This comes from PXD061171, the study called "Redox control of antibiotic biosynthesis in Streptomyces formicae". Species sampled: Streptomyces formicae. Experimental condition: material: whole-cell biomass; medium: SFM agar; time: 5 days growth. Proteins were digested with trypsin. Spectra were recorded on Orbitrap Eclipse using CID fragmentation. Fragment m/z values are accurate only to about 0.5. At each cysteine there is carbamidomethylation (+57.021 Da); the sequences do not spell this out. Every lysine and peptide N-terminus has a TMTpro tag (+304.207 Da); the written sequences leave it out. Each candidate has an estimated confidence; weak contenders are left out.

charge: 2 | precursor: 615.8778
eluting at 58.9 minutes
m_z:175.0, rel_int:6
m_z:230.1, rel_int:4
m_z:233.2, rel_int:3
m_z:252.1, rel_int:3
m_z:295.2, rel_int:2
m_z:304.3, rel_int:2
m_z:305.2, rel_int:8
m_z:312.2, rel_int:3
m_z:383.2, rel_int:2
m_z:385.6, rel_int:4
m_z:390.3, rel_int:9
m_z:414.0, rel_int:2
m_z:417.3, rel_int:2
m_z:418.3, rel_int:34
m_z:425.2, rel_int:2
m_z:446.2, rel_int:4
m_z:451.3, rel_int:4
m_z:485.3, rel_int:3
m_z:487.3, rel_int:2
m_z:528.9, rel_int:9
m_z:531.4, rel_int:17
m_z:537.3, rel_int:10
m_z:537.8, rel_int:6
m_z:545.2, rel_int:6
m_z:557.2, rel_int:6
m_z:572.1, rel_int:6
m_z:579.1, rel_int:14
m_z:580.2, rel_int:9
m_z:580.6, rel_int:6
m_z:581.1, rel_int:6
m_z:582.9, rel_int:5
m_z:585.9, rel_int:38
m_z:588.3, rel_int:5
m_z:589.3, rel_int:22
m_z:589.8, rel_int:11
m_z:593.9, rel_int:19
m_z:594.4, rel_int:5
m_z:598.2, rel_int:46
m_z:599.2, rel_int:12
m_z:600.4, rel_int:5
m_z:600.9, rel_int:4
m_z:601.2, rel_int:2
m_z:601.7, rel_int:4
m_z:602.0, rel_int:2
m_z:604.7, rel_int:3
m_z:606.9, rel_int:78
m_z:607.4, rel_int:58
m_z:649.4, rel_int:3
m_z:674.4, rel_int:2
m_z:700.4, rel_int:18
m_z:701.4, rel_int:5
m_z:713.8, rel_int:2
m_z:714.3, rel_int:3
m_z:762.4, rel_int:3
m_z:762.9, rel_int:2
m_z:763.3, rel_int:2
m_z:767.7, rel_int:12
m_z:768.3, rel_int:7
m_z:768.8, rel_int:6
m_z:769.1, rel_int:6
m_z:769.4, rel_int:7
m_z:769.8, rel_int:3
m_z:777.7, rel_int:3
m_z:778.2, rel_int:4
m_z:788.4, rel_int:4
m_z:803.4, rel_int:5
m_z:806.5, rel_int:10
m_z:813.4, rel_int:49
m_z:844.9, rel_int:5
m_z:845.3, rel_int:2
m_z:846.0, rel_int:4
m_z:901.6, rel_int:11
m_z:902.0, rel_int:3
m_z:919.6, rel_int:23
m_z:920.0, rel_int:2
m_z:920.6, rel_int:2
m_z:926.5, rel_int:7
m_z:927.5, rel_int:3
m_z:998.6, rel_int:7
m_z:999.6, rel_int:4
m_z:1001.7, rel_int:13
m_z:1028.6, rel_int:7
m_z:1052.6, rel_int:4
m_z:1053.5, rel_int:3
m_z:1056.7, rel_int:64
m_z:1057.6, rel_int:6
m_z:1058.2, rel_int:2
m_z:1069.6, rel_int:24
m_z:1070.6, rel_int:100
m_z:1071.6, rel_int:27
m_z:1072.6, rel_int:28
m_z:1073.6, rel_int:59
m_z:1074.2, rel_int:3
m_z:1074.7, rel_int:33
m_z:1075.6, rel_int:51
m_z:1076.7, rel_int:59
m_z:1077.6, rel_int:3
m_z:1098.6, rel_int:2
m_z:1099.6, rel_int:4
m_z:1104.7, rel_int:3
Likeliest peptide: LLSTSIHR (0.95)
Modified residues: only the fixed ones
Formula: C48[13C]7H96N14[15N]2O15
Share of listed intensity explained: 27%
Cleavages seen: 5 of 7
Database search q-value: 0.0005
Measured neutral mass: 1229.741 Da
Explained peaks: 295.2 is y2-17, 312.2 is y2, 390.3 is a1, 418.3 is b1, 425.2 is y3, 528.9 is b7(2+), 531.4 is b2, 606.9 is precursor-18(2+), 700.4 is y6, 806.5 is b5, 813.4 is y7, 901.6 is b6-18, 919.6 is b6, 1056.7 is b7, 1057.6 is b7+i